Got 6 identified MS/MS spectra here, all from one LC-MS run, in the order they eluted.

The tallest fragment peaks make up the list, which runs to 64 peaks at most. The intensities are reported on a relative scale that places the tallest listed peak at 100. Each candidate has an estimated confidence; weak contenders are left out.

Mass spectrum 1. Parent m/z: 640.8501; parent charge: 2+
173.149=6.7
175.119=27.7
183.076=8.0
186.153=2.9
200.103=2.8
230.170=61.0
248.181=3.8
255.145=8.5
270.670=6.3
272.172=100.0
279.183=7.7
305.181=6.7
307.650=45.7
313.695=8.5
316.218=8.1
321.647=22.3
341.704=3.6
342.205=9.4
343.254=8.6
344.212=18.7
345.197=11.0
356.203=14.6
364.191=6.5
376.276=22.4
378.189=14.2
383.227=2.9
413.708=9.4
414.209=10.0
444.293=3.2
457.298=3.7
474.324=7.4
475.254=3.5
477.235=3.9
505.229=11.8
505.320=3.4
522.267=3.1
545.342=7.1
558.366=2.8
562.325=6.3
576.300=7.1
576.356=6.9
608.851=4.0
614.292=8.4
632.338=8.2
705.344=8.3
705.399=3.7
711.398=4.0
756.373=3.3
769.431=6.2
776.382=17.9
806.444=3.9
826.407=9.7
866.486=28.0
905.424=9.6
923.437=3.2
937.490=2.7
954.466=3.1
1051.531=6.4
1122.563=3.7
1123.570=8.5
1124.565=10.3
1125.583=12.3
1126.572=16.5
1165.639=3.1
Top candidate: [+229.1629]-NMTEAEK[+229.1629] 0.99
Calculated monoisotopic mass: 1279.6848 Da | Error: +0.7 ppm | Organism: Homo sapiens | Neutral mass: 1279.686 Da | Order not fixed by the main ion series: none
Peaks accounted for:
- 376.276: y1+
- 505.320: y2+
- 576.356: y3+
- 705.399: y4+
- 806.444: y5+
- 937.490: y6+
- 344.212: b1+
- 475.254: b2+
- 576.300: b3+
- 705.344: b4+
- 776.382: b5+
- 905.424: b6+
- 316.218: a1+
- 632.338: parent-NH3++
- 230.170: cleaved tag

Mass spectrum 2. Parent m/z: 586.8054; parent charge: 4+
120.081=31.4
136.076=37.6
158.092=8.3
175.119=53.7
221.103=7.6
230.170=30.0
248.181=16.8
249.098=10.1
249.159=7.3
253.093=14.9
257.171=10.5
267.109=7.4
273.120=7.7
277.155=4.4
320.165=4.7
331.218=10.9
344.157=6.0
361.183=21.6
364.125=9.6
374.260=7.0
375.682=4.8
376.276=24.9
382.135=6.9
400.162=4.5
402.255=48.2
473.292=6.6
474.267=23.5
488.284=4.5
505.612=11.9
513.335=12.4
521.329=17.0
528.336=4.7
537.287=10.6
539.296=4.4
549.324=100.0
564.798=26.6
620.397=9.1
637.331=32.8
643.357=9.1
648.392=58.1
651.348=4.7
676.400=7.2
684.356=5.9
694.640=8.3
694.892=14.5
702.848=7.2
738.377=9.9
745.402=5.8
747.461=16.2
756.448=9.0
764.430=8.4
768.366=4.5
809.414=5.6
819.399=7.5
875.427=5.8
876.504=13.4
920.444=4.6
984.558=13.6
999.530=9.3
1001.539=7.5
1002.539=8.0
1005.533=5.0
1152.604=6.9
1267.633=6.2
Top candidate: [+229.1629]-TAFVVEHDFIM[+15.9949]ATYLADR 0.90
Calculated monoisotopic mass: 2343.1772 Da | Error: +6.5 ppm | Organism: Homo sapiens | Neutral mass: 2343.192 Da | Order not fixed by the main ion series: H7-D8, F9-M11, A16-D17
Peaks accounted for:
- 175.119: y1+
- 361.183: y3+
- 474.267: y4+
- 637.331: y5+
- 738.377: y6+
- 809.414: y7+
- 331.218: b1+
- 402.255: b2+
- 549.324: b3+
- 648.392: b4+
- 747.461: b5+
- 876.504: b6+
- 564.798: b8++
- 158.092: y1-NH3+
- 273.120: y2-NH3+
- 344.157: y3-NH3+
- 1005.533: y9-CH4SO+
- 1152.604: y10-CH4SO+
- 1267.633: y11-CH4SO+
- 374.260: a2+
- 521.329: a3+
- 620.397: a4+
- 249.098: int EH-H2O
- 249.159: int YL-CO
- 253.093: int HD
- 267.109: int EH
- 277.155: int YL
- 364.125: int EHD-H2O
- 382.135: int EHD
- 400.162: int HDF
- 120.081: imm. F
- 136.076: imm. Y
- 230.170: cleaved tag

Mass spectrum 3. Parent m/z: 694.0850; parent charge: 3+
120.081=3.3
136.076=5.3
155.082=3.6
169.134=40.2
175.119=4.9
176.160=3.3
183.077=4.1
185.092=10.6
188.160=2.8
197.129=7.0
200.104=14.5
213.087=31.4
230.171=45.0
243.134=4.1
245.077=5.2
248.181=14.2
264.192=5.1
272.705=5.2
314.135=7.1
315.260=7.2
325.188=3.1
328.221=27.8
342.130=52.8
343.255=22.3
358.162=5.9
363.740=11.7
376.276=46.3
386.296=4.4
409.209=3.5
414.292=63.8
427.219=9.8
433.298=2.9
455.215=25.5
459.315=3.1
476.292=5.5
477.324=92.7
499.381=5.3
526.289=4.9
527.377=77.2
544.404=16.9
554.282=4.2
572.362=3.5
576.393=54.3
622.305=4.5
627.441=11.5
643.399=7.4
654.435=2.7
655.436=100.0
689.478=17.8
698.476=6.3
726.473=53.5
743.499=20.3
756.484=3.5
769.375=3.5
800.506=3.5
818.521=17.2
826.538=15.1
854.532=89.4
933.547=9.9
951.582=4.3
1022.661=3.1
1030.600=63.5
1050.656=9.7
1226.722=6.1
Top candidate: [+229.1629]-LALQAQPVPDELVTK[+229.1629] 0.99
Calculated monoisotopic mass: 2079.2345 Da | Error: -0.7 ppm | Organism: Homo sapiens | Neutral mass: 2079.233 Da | Order not fixed by the main ion series: none
Peaks accounted for:
- 376.276: y1+
- 477.324: y2+
- 576.393: y3+
- 689.478: y4+
- 818.521: y5+
- 933.547: y6+
- 1030.600: y7+
- 1226.722: y9+
- 343.255: b1+
- 414.292: b2+
- 527.377: b3+
- 655.436: b4+
- 726.473: b5+
- 854.532: b6+
- 951.582: b7+
- 1050.656: b8+
- 459.315: y2-H2O+
- 800.506: y5-H2O+
- 315.260: a1+
- 386.296: a2+
- 499.381: a3+
- 627.441: a4+
- 698.476: a5+
- 826.538: a6+
- 1022.661: a8+
- 169.134: int PV-CO
- 185.092: int PD-CO
- 197.129: int PV
- 200.104: int QA
- 213.087: int PD
- 243.134: int EL
- 245.077: int DE
- 325.188: int QPV
- 342.130: int PDE
- 358.162: int DEL
- 409.209: int PVPD
- 455.215: int PDEL
- 554.282: int PDELV
- 230.171: cleaved tag

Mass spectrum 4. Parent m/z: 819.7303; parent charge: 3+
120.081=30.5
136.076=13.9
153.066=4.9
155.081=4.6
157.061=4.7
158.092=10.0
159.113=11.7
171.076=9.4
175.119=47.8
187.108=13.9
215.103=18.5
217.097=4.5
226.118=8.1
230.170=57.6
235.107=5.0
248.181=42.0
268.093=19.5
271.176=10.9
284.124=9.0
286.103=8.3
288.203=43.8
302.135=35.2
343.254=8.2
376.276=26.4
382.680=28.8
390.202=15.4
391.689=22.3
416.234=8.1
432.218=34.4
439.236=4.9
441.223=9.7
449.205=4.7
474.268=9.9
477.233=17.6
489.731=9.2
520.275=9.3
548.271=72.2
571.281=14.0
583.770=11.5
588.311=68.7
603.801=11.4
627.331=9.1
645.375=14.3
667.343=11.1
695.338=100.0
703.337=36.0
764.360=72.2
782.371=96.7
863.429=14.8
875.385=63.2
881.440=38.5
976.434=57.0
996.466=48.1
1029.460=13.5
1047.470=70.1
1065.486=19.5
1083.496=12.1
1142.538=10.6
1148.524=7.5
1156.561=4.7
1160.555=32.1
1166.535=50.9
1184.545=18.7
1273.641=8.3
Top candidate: [+229.1629]-C[+57.0215]SAFSVDSTLLATGDDNGEIR 0.99
Calculated monoisotopic mass: 2456.1692 Da | Error: -0.1 ppm | Organism: Homo sapiens | Neutral mass: 2456.169 Da | Order not fixed by the main ion series: G14-D15, G18-E19
Peaks accounted for:
- 175.119: y1+
- 288.203: y2+
- 474.268: y4+
- 588.311: y5+
- 703.337: y6+
- 875.385: y8+
- 976.434: y9+
- 1047.470: y10+
- 1160.555: y11+
- 1273.641: y12+
- 390.202: b1+
- 477.233: b2+
- 548.271: b3+
- 695.338: b4+
- 782.371: b5+
- 881.440: b6+
- 996.466: b7+
- 1083.496: b8+
- 1184.545: b9+
- 158.092: y1-NH3+
- 271.176: y2-NH3+
- 571.281: y5-NH3+
- 1029.460: y10-H2O+
- 1142.538: y11-H2O+
- 764.360: b5-H2O+
- 863.429: b6-H2O+
- 1065.486: b8-H2O+
- 1166.535: b9-H2O+
- 520.275: a3+
- 667.343: a4+
- 159.113: int SV-CO
- 187.108: int SV
- 215.103: int VD
- 217.097: int FS-H2O
- 235.107: int FS
- 284.124: int SVD-H2O
- 302.135: int SVD
- 449.205: int FSVD
- 120.081: imm. F
- 230.170: cleaved tag

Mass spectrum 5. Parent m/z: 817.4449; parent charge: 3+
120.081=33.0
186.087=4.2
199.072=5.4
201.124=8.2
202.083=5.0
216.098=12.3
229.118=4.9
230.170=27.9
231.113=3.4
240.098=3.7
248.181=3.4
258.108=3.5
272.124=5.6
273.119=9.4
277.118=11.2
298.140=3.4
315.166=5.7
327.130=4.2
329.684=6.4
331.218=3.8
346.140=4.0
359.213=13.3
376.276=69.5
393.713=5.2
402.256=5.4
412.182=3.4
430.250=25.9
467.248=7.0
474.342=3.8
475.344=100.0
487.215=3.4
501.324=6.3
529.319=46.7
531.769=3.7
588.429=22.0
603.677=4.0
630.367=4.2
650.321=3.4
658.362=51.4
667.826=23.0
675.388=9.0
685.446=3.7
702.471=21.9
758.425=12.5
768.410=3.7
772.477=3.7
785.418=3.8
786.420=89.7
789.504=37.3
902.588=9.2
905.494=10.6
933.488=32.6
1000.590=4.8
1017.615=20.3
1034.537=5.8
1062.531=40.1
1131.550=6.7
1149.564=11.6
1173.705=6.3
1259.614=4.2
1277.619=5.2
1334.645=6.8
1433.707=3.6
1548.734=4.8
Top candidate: [+229.1629]-EAVEQFESQGVDLSNIVK[+229.1629] 0.99
Calculated monoisotopic mass: 2449.3106 Da | Error: +0.9 ppm | Organism: Homo sapiens | Neutral mass: 2449.313 Da | Order not fixed by the main ion series: none
Peaks accounted for:
- 376.276: y1+
- 475.344: y2+
- 588.429: y3+
- 702.471: y4+
- 789.504: y5+
- 902.588: y6+
- 1017.615: y7+
- 1173.705: y9+
- 359.213: b1+
- 430.250: b2+
- 529.319: b3+
- 658.362: b4+
- 786.420: b5+
- 933.488: b6+
- 1062.531: b7+
- 1149.564: b8+
- 1277.619: b9+
- 1334.645: b10+
- 1433.707: b11+
- 1548.734: b12+
- 685.446: y4-NH3+
- 772.477: y5-NH3+
- 1000.590: y7-NH3+
- 768.410: b5-H2O+
- 1131.550: b8-H2O+
- 1259.614: b9-H2O+
- 331.218: a1+
- 402.256: a2+
- 501.324: a3+
- 630.367: a4+
- 758.425: a5+
- 905.494: a6+
- 1034.537: a7+
- 186.087: int QG
- 201.124: int LS
- 202.083: int SN
- 216.098: int SQ
- 229.118: int VE
- 240.098: int EQ-H2O
- 258.108: int EQ
- 272.124: int GVD
- 273.119: int SQG
- 277.118: int FE
- 315.166: int LSN
- 120.081: imm. F
- 230.170: cleaved tag

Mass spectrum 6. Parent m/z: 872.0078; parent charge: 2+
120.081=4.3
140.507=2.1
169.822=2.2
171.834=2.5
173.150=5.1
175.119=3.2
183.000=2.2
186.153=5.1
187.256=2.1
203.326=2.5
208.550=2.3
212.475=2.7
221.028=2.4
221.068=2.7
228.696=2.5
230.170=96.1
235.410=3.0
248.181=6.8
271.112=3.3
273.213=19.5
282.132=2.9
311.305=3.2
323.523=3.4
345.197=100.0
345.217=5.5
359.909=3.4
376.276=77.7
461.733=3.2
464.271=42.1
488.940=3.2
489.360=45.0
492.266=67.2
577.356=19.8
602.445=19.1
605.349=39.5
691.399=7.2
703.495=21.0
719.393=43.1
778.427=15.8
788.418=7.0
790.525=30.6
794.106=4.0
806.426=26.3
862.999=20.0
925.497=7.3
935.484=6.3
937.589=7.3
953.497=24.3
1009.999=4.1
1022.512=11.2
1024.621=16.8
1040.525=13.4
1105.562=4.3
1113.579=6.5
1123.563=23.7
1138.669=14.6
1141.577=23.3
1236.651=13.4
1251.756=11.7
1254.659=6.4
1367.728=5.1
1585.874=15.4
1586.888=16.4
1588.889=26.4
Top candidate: [+229.1629]-DFLNSFSTLLK[+229.1629] 0.99
Calculated monoisotopic mass: 1742.0020 Da | Error: -0.6 ppm | Organism: Homo sapiens | Neutral mass: 1742.001 Da | Order not fixed by the main ion series: none
Peaks accounted for:
- 376.276: y1+
- 489.360: y2+
- 602.445: y3+
- 703.495: y4+
- 790.525: y5+
- 937.589: y6+
- 1024.621: y7+
- 1138.669: y8+
- 1251.756: y9+
- 345.197: b1+
- 492.266: b2+
- 605.349: b3+
- 719.393: b4+
- 806.426: b5+
- 953.497: b6+
- 1040.525: b7+
- 1141.577: b8+
- 1254.659: b9+
- 691.399: y10-NH3++
- 788.418: b5-H2O+
- 935.484: b6-H2O+
- 1022.512: b7-H2O+
- 1123.563: b8-H2O+
- 1236.651: b9-H2O+
- 464.271: a2+
- 577.356: a3+
- 778.427: a5+
- 925.497: a6+
- 1113.579: a8+
- 862.999: parent-H2O++
- 120.081: imm. F
- 230.170: cleaved tag

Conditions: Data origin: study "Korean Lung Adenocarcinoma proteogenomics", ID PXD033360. This sample is of Homo sapiens origin. The sample: material: lung tissue; clinical group: never-smoker lung adenocarcinoma without EGFR or ALK alteration; extract: tryptic peptides, high-pH reversed-phase fraction, global proteome; fraction: 5. enzyme=trypsin. Acquired on Q Exactive with HCD.